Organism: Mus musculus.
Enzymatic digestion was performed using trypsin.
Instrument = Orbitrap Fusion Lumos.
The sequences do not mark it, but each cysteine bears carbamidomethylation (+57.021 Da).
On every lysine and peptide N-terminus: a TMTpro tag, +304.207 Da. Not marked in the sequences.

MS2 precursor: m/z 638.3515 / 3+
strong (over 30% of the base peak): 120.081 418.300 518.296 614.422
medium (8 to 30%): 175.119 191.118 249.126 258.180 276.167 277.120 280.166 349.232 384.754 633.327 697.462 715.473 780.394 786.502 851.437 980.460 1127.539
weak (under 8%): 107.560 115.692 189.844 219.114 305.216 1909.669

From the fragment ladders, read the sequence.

The precursor at m/z 638.3515, charge 3+, has a neutral mass of 1912.033 Da.

y-ion ladder, read starting at the C-terminus, from H2O plus a proton (19.018):
y1 175.119: +156.101 = R
y2 276.167: +101.048 = T
y4 518.296: +242.129 = a gap consistent with E + L/I
y5 633.327: +115.031 = D
y6 780.394: +147.067 = F
y7 851.437: +71.043 = A
y8 980.460: +129.023 = E
y9 1127.539: +147.079 = F
Whole peptide (MH+) minus the last y ion: 785.50 = an open gap

Take a proton (1.007) as the start and read the b series from the N-terminus:
b1 418.300: +417.293 = L/I with the terminal +304.21
b3 614.422: +196.122 = a gap consistent with P + V
b4 715.473: +101.051 = T
b5 786.502: +71.029 = A

That gives L{196.122}TAFEAFD{242.129}TR; these steps do not settle the rest. L is written for L/I.

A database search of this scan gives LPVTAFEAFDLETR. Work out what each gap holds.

- PV: calculated 196.121, observed 196.122
- LE: calculated 242.127, observed 242.129
Calculated mass 1912.027 Da; observed 1912.033 Da.

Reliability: 99%
Fragment ions: imm(F) (120.081); y(1) (175.119); int. AF-CO (191.118); int. AF (219.114); int. FE-CO (249.126); y(2) (276.167); int. FE (277.120); intact tag (305.216); b(1) (418.300); y(4) (518.296); b(3) (614.422); y(5) (633.327); b(4)-H2O (697.462); b(4) (715.473); y(6) (780.394); b(5) (786.502); y(7) (851.437); y(8) (980.460); y(9) (1127.539)